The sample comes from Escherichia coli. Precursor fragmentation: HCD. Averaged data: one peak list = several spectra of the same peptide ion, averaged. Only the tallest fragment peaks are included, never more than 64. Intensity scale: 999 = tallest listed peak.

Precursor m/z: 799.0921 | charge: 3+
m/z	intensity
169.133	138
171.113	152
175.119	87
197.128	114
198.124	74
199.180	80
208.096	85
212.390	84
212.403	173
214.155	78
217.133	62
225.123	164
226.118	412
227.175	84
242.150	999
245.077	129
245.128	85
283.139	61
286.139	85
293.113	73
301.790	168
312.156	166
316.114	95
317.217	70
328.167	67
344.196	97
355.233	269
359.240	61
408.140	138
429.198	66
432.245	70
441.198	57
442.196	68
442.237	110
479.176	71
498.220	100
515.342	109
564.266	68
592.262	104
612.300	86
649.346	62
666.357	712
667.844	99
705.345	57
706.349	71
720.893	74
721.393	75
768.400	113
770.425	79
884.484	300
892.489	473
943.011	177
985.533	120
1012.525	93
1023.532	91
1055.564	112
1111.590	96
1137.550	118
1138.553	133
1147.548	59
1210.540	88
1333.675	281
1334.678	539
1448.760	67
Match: unknown